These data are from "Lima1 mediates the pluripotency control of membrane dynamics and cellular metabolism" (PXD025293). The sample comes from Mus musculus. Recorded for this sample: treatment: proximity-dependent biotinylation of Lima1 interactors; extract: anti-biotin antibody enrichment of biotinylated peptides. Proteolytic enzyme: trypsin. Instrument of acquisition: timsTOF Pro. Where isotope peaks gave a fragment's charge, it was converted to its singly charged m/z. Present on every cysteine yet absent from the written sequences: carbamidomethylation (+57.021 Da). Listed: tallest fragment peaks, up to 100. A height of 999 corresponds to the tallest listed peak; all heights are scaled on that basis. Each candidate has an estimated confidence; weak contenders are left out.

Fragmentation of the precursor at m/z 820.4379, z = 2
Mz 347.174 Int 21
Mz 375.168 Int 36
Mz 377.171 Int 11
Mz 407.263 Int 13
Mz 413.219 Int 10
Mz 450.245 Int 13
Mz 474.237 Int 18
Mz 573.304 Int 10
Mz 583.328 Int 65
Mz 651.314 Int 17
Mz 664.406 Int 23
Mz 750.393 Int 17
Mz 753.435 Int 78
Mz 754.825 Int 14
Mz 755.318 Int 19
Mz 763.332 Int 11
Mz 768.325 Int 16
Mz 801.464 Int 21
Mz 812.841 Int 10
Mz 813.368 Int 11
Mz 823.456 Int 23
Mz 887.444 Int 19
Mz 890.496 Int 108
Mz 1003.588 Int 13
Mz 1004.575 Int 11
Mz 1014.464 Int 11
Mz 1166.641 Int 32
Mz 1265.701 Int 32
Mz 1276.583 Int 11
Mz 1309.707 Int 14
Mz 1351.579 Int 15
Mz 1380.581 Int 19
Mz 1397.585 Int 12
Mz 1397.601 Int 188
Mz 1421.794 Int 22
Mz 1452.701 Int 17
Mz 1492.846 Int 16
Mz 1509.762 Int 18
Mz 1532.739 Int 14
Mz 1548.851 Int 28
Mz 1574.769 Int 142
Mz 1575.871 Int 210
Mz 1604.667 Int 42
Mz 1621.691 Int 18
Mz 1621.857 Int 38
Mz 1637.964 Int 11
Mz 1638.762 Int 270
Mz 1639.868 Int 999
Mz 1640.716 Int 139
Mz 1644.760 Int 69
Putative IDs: {"M[+15.9949]AGVVYLHGIGITHR": "99%"}
Modifications: oxidation on M1
Calculated mass: 1638.8664 Da
Precursor error: -3.2 ppm
Explained intensity: 50%
Protein match: Serine/threonine-protein kinase Chk1 (Chek1, O35280)
Observed mass: 1638.861 Da
Cleavage: one end was not made by the enzyme
Matched peaks:
a4: 347.17
b4: 375.17
y3: 413.22
b5: 474.24
b6-CH4SO: 573.30
y5: 583.33
b7: 750.39
y7: 753.44
b8: 887.44
y8: 890.50
y9: 1003.59
y10: 1166.64
y11: 1265.70
y13: 1421.79
y14: 1492.85
p: 1639.87